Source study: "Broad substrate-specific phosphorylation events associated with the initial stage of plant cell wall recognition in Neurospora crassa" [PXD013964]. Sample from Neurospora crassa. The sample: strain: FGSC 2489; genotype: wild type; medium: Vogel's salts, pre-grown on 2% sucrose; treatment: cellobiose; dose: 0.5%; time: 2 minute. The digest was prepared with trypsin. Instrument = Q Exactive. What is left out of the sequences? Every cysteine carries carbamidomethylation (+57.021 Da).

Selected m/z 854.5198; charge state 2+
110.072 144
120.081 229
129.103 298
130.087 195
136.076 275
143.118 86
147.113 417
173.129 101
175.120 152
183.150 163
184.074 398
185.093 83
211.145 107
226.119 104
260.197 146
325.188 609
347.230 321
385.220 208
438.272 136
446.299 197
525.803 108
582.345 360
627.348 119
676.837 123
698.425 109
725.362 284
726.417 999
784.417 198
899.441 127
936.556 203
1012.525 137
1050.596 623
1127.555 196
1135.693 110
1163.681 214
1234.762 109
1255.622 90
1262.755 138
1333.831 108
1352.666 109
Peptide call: RLDEIVPINLVVSLK
Chance of being right: 99%
Alternatives: none
Modified residues: none
Elemental formula: C78H138N20O22
Explained intensity: 67%
Backbone bonds with an ion: 10 of 14
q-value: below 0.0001
Species: Neurospora crassa
Neutral mass: 1707.025 Da
Residues the ladder does not order: R1-D3, E4-I5, P7-I8
Marked peaks: y1-18 129.103; y1-17 130.087; y1 147.113; PI-28 internal 183.150; PI internal 211.145; y2 260.197; PIN internal 325.188; y3 347.230; b3 385.220; PINL internal 438.272; y4 446.299; b9(2+) 525.803; b10(2+) 582.345; b5 627.348; a6 698.425; b6 726.417; b8 936.556; b9 1050.596; a10 1135.693; b10 1163.681; a11 1234.762; b11 1262.755